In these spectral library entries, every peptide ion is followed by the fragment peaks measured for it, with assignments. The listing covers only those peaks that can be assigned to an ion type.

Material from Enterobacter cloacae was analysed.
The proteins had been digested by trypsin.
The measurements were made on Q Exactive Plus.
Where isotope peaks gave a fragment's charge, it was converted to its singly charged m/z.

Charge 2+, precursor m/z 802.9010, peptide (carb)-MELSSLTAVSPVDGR
m=147.058;h=6 (a1)
m=175.054;h=37 (b1)
m=175.120;h=12 (y1)
m=197.129;h=4 (int PV)
m=201.123;h=5 (int LS)
m=215.140;h=6 (int LT)
m=225.125;h=3 (int EL-H2O)
m=232.141;h=47 (y2)
m=243.134;h=3 (int EL)
m=304.097;h=72 (b2)
m=312.156;h=4 (int PVD)
m=347.170;h=4 (y3)
m=389.187;h=14 (a3)
m=417.182;h=69 (b3)
m=486.204;h=10 (b4-H2O)
m=504.214;h=22 (b4)
m=526.265;h=3 (y5-NH3)
m=543.290;h=37 (y5)
m=573.234;h=20 (b5-H2O)
m=630.323;h=86 (y6)
m=686.315;h=19 (b6-H2O)
m=729.391;h=58 (y7)
m=787.365;h=13 (b7-H2O)
m=800.429;h=50 (y8)
m=805.371;h=3 (b7)
m=901.477;h=100 (y9)
m=1014.563;h=23 (y10)
m=1101.594;h=33 (y11)
m=1170.621;h=4 (y12-H2O)
m=1188.626;h=38 (y12)
Chance of being right: 90%

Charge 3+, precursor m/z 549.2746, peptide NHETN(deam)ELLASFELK
m=120.081;h=75 (F immonium)
m=129.103;h=34 (y1-H2O)
m=130.086;h=11 (y1-NH3)
m=147.113;h=19 (y1)
m=252.110;h=28 (b2)
m=260.197;h=27 (y2)
m=364.150;h=9 (int SFE)
m=371.230;h=6 (y3-H2O)
m=381.152;h=18 (b3)
m=389.243;h=9 (y3)
m=435.190;h=9 (int ASFE)
m=482.201;h=12 (b4)
m=536.309;h=8 (y4)
m=597.234;h=9 (b5)
m=623.344;h=53 (y5)
m=676.370;h=6 (y6-H2O)
m=694.377;h=100 (y6)
m=708.262;h=8 (b6-H2O)
m=709.248;h=8 (b6-NH3)
m=726.273;h=68 (b6)
m=807.461;h=42 (y7)
m=839.353;h=56 (b7)
Chance of being right: 99%